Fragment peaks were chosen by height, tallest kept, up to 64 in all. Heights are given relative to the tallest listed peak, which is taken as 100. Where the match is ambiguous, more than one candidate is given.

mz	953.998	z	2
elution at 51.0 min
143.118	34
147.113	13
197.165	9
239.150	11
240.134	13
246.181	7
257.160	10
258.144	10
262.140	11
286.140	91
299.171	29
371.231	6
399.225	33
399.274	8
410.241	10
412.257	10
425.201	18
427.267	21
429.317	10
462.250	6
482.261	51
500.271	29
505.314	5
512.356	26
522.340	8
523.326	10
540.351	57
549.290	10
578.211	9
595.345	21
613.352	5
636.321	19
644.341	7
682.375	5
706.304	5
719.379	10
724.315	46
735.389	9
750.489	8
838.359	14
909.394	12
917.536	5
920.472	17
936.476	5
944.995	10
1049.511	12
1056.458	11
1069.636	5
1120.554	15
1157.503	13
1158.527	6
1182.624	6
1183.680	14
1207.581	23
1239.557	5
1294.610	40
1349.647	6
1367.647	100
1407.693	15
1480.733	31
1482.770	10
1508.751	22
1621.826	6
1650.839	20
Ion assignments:
147.113: y1
262.140: y2
425.201: y3
724.315: y6
838.359: y7
909.394: y8
1056.458: y9
1157.503: y10
1367.647: y12
1480.733: y13
1650.839: y15
257.160: b2
427.267: b4
540.351: b5
750.489: b7
1069.636: b10
1183.680: b11
706.304: y6-H2O
1349.647: y12-H2O
239.150: b2-H2O
240.134: b2-NH3
410.241: b4-NH3
522.340: b5-H2O
523.326: b5-NH3
399.274: a4
512.356: a5
944.995: precursor-H2O++
299.171: internal-QGI
412.257: internal-QGIL
578.211: internal-PSDYD
644.341: internal-PLTFAN
Candidate: KQGILPLTFANPSDYDK (almost certain, 99%)
Modified residues: none | Elemental formula: C87H135N21O27 | Theoretical neutral mass: 1905.9836 Da | Intensity explained: 50% | Source protein: Aconitate hydratase, mitochondrial (PSYICH_LOCUS15597, A0A9P0GMS2) | Taxon: Psylliodes chrysocephalus

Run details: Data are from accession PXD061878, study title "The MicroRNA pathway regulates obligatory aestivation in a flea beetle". The analysed material came from Psylliodes chrysocephalus. Conditions of this sample: material: whole body, adult females (pool of 4). Protease: trypsin. Data were collected with HCD fragmentation on Q Exactive.